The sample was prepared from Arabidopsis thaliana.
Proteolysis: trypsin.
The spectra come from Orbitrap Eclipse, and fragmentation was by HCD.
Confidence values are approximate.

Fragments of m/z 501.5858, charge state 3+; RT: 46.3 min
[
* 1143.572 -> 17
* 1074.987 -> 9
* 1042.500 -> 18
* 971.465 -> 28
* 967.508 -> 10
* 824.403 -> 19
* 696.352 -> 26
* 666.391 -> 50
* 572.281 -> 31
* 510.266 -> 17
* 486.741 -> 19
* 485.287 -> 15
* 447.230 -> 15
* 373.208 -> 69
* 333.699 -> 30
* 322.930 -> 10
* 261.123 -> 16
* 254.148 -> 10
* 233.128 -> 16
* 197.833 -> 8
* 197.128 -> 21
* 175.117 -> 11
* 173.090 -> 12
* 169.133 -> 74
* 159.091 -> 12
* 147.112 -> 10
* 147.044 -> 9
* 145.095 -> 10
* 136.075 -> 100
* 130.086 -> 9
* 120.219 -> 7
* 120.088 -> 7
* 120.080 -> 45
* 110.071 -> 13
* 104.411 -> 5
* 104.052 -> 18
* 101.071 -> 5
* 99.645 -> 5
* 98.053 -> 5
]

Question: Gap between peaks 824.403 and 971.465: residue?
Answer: gap=147.062; residue=phenylalanine (F); residue mass=147.068

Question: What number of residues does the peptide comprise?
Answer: Residue count: 12.

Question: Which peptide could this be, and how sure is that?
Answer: YPVTAFQWHPEK (very strong)

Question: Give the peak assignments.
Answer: 101.071 [immonium Q]; 110.071 [immonium H]; 120.080 [immonium F]; 130.086 [y1-NH3]; 136.075 [immonium Y]; 145.095 [int(TA-CO)]; 147.112 [y1]; 159.091 [immonium W]; 169.133 [int(PV-CO)]; 173.090 [int(TA)]; 197.128 [int(PV)]; 233.128 [a2]; 261.123 [b2]; 373.208 [y3]; 447.230 [y11³⁺]; 510.266 [y4]; 572.281 [y9²⁺]; 824.403 [y6]; 971.465 [y7]; 1042.500 [y8]